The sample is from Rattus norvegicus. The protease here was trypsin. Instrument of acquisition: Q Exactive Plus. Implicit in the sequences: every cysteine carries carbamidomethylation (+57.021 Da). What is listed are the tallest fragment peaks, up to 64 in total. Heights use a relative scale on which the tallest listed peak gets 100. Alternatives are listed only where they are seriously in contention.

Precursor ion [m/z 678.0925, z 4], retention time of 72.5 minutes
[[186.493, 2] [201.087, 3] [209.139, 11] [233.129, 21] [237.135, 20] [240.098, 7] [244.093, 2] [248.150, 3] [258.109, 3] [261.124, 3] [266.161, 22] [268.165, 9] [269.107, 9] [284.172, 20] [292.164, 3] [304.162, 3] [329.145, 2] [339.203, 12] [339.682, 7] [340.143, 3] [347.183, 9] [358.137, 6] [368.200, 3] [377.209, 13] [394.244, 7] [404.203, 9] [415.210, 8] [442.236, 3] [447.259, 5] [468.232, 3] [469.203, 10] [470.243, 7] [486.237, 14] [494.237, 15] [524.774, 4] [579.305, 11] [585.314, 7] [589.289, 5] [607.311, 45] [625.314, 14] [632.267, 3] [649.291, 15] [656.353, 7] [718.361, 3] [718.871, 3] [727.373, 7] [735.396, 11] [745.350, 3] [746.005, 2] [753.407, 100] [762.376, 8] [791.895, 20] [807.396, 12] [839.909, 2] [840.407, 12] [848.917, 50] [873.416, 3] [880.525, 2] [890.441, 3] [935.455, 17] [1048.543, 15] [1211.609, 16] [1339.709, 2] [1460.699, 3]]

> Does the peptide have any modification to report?
None.

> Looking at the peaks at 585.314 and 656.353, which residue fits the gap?
The step is 71.039; alanine (A) has residue mass 71.037 and matches it.

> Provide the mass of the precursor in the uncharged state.
Result 2708.341 Da; calc: (m/z − 1.00728) × 4.

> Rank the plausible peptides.
* HVQELAEQLYKNENPYPAVAMHK: 0.99

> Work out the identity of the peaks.
284.172 y2
415.210 y3
585.314 y5
656.353 y6
753.407 y7
377.209 y7 2+
237.135 b2
494.237 b4
607.311 b5
304.162 b5 2+
339.682 b6 2+
807.396 b7
404.203 b7 2+
935.455 b8
468.232 b8 2+
1048.543 b9
524.774 b9 2+
1211.609 b10
1339.709 b11
727.373 b12 2+
791.895 b13 2+
848.917 b14 2+
266.161 y2-H2O
347.183 b3-H2O
718.361 b12-H2O 2+
718.871 b12-NH3 2+
839.909 b14-H2O 2+
840.407 b14-NH3 2+
209.139 a2
201.087 int AE
233.129 int PY-CO
240.098 int QE-H2O
244.093 int NE
258.109 int QE
261.124 int PY
268.165 int PAV
269.107 int MH
292.164 int YK
329.145 int AEQ
339.203 int PAVA
340.143 int AMH
358.137 int NEN
470.243 int PAVAM

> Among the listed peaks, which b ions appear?
b2, b4, b5, b6, b7, b8, b9, b10, b11, b12, b13 and b14.

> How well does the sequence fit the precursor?
The calculated m/z is 678.0918, so the error is +1.0 ppm.